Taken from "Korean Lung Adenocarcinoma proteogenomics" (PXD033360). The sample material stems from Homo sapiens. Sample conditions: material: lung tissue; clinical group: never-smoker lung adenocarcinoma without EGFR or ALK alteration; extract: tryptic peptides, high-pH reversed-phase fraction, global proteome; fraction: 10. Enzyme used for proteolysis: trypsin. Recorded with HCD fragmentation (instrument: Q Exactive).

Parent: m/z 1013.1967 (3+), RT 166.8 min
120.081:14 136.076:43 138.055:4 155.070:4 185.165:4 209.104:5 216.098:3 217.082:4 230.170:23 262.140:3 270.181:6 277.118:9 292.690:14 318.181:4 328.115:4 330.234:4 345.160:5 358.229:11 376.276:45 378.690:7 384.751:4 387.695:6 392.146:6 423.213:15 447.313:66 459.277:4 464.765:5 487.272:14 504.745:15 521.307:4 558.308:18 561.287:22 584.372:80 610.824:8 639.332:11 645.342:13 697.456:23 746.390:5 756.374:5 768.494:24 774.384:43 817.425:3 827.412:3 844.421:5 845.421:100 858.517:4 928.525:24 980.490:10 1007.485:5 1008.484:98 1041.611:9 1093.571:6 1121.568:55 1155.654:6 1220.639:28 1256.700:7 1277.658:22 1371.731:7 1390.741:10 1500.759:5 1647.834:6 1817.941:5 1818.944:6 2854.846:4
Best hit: (tmt)-QEASEAYLVGLFEDTNLC(cam)AIHAK(tmt)
Reliability: secure
Formula: C129[13C]8H215N31[15N]2O42S
Calculated monoisotopic mass: 3036.5632 Da
Precursor error: +1.7 ppm
Bonds covered: 22 of 22
Observed mass: 3036.568 Da
Peptide ends: one end was not made by the enzyme
Residues the ladder does not order: none
Fragment ions: imm F = 120.08 | imm Y = 136.08 | int(HA) = 209.10 | int(TN) = 216.10 | int(SE) = 217.08 | cleaved tag = 230.17 | int(LVG) = 270.18 | int(FE) = 277.12 | y3^2 = 292.69 | int(GLF) = 318.18 | a1 = 330.23 | int(LC(cam)A) = 345.16 | b1 = 358.23 | y1 = 376.28 | y5^2 = 384.75 | int(FED) = 392.15 | y2 = 447.31 | a2 = 459.28 | y6^2 = 464.77 | b2 = 487.27 | y7^2 = 521.31 | b3 = 558.31 | y3 = 584.37 | b4 = 645.34 | y4 = 697.46 | a5 = 746.39 | b5-18 = 756.37 | y5 = 768.49 | b5 = 774.38 | a6 = 817.43 | b6-18 = 827.41 | b6 = 845.42 | y6 = 928.53 | a7 = 980.49 | b7 = 1008.48 | y7 = 1041.61 | a8 = 1093.57 | b8 = 1121.57 | y8 = 1155.65 | b9 = 1220.64 | y9 = 1256.70 | b10 = 1277.66 | y10 = 1371.73 | b11 = 1390.74 | y11 = 1500.76 | y12 = 1647.83 | y14 = 1817.94 | y14 iso1 = 1818.94